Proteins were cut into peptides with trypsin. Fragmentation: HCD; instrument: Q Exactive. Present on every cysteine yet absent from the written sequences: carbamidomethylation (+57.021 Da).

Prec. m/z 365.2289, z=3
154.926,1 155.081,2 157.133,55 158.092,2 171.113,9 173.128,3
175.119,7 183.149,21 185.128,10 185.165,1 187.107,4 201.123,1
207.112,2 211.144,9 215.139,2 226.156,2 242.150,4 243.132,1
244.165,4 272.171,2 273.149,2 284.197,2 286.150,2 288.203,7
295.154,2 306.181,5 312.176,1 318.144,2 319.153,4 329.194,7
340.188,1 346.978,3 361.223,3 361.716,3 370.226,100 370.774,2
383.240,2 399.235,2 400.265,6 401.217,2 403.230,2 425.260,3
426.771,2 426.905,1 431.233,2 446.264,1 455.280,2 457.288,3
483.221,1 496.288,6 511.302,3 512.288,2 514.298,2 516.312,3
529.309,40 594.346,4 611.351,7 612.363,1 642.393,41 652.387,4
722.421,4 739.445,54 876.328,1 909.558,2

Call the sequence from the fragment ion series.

Charge 3+ and m/z 365.2289 put the neutral mass of the precursor at 1092.665 Da.

y series, read from the C-terminus, beginning at water plus a proton (19.018):
y2 244.165: +225.147 = tentatively K + P, order unknown
y3 400.265: +156.100 = R
y4 529.309: +129.044 = E
y5 642.393: +113.084 = L/I
y6 739.445: +97.052 = P
y8 909.558: +170.113 = tentatively A + V, or G + L/I, order unknown
From the last y ion to the intact peptide (MH+): 184.11 = tentatively A + L/I, order unknown

b ions: N-terminus first, starting mass one proton (1.007):
b2 185.128: +184.121 = tentatively A + L/I, order unknown
b3 242.150: +57.022 = G

Across the two ladders, b 242.150 to the complement of y 739.445: 113.08 = L/I

Result: <184.121>GLPLER<225.147>, incomplete where a mass is shown. L is written for L/I.

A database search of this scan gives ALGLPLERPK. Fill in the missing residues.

184.121: AL, 184.121 by calculation
225.147: PK, 225.148 by calculation
The whole peptide comes to 1092.666 Da, against 1092.665 measured.

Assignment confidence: near certain
Identified fragments:
a2 157.133
LG internal 171.113
LP-CO internal 183.149
b2 185.128
LP internal 211.144
LE-CO internal 215.139
y2-H2O 226.156
b3 242.150
LE internal 243.132
y2 244.165
LGL internal 284.197
ER internal 286.150
PLE internal 340.188
y6-H2O 2+ 361.223
y6-NH3 2+ 361.716
y6 2+ 370.226
y3-NH3 383.240
LER internal 399.235
y3 400.265
y7 2+ 426.771
y8 2+ 455.280
PLER internal 496.288
y4-H2O 511.302
y4 529.309
y5 642.393
y6-NH3 722.421
y6 739.445
y8 909.558